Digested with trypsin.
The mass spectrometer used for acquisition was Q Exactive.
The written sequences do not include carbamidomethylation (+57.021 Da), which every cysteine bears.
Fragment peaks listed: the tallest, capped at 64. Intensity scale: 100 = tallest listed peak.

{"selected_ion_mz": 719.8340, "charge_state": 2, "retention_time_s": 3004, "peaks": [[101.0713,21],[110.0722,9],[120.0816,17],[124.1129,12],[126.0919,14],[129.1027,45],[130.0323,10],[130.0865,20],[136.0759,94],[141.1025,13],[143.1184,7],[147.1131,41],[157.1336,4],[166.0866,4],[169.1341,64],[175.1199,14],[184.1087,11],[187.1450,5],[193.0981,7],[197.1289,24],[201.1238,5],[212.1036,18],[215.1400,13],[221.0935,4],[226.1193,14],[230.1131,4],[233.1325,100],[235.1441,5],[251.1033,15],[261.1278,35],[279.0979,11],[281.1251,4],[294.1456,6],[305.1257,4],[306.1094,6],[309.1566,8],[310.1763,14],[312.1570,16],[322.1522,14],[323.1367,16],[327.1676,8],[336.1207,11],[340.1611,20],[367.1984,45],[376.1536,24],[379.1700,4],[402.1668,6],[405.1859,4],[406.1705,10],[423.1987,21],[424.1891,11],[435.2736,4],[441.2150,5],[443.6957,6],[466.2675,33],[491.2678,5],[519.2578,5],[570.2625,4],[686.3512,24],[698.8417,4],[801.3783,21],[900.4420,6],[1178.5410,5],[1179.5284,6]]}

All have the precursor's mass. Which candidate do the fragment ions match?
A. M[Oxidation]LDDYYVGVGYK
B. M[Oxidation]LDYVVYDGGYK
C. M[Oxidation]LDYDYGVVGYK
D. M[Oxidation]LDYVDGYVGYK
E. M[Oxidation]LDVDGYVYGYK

Option D.

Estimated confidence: 0.99
What each peak is:
  129.1027 y1-H2O+
  130.0865 y1-NH3+
  136.0759 imm(Y)
  147.1131 y1+
  193.0981 internal GY-CO
  197.1289 b2-CH4SO+
  221.0935 internal GY
  233.1325 a2+
  251.1033 internal DY-CO
  261.1278 b2+
  279.0979 internal DY
  310.1763 y2+
  312.1570 b3-CH4SO+
  336.1207 internal DGY
  367.1984 y3+
  376.1536 b3+
  466.2675 y4+
  686.3512 y6+
  801.3783 y7+
  900.4420 y8+
  1178.5410 y10+